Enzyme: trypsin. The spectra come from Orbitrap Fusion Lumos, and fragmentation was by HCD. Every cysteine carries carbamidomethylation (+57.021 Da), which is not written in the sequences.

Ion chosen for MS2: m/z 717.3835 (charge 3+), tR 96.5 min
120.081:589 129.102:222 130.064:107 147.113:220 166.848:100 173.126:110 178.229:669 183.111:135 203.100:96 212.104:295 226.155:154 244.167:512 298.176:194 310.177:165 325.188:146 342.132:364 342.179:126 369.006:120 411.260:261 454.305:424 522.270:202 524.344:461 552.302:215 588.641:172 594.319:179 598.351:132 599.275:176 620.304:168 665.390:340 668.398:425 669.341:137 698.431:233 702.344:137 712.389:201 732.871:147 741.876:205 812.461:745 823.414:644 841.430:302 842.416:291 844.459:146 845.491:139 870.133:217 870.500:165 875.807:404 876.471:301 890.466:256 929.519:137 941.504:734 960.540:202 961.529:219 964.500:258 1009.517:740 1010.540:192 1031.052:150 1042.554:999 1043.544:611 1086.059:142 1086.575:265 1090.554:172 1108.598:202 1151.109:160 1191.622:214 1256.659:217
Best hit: SPIILGSPEDVTEFLEIYK [0.99]
Mods: none | Elemental formula: C100H156N20O32 | Monoisotopic mass: 2149.1195 Da | Precursor error: +4.3 ppm | Bonds covered: 13 of 18 | Measured neutral mass: 2149.129 Da
Peak labels: y8 = 1042.55 | y6 = 812.46 | b10 = 1009.52 | y7 = 941.50 | imm F = 120.08 | b5 = 524.34 | b7 = 668.40 | internal PED = 342.13 | y5 = 665.39 | b9-18 = 876.47 | b4 = 411.26 | y1-18 = 129.10 | y1 = 147.11 | y10 = 1256.66 | y4 = 552.30 | b12-18 = 1191.62 | y12^2 = 741.88 | b11 = 1108.60 | b3 = 298.18 | y10-17^2 = 620.30 | y2 = 310.18 | y12-18^2 = 732.87